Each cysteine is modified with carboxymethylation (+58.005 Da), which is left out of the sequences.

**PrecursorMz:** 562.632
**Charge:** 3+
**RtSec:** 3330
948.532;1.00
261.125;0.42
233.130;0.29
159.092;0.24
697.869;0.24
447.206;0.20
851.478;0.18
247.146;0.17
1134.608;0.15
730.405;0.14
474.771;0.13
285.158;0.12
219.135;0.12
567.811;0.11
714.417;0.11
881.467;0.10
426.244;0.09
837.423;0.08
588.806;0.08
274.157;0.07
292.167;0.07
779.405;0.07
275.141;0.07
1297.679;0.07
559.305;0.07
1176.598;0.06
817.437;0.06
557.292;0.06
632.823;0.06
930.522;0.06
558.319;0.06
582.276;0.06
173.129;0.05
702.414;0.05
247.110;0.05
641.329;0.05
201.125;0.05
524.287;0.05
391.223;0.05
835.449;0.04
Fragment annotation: 948.532 is y8, 261.125 is internal YP, 233.130 is internal YP-CO, 159.092 is imm W, 697.869 is y11 2+, 447.206 is internal PYW, 851.478 is y7, 1134.608 is y9, 730.405 is internal PHRPIE, 474.771 is y8 2+, 219.135 is y2, 567.811 is y9 2+, 714.417 is y6, 426.244 is y7 2+, 837.423 is internal PYWPHR, 274.157 is b2-H2O, 292.167 is b2, 779.405 is y12 2+, 275.141 is b2-NH3, 1297.679 is y10, 930.522 is y8-H2O, 558.319 is y5, 201.125 is y2-H2O, 391.223 is internal PHR
Candidate: KYPYWPHRPIESL - 0.99
Mods: none
Elemental formula: C82H116N20O19
Monoisotopic mass: 1684.8726 Da
Explained intensity: 78%
Backbone bonds with an ion: 9 of 12
Observed mass: 1684.874 Da
Residues the ladder does not order: P9-E11, S12-L13

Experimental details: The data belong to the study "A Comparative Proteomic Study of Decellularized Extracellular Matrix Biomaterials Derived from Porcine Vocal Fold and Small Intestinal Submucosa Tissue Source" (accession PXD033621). Origin (species): Sus scrofa. Experimental condition: material: vocal fold; treatment: decellularized. The enzyme used for digestion was trypsin. MS/MS acquired on Orbitrap Fusion.